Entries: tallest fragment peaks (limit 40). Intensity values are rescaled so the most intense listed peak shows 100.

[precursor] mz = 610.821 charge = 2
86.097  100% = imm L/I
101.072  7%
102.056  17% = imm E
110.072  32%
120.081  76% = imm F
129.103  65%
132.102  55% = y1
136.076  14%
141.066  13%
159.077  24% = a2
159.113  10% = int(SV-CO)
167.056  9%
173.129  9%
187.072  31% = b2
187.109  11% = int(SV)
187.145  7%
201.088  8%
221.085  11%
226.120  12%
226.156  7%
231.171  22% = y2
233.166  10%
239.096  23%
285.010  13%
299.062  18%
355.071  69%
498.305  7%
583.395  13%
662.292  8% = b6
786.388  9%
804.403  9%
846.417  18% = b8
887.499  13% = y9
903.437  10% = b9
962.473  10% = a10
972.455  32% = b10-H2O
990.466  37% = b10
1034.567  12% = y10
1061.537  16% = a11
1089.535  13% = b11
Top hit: GEFGDRLAGSVL (prob. 0.99)
Mods: none
Theoretical neutral mass: 1219.6197 Da
Source protein: RNA polymerase II-associated protein 1 (RPAP1, Q9BWH6)
Neutral mass: 1219.627 Da

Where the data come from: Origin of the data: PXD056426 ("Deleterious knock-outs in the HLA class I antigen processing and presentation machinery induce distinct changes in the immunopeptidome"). Organism: Homo sapiens. Protease treatment was omitted before the peptides were measured. Fragmentation was carried out by HCD, with Q Exactive HF as the instrument.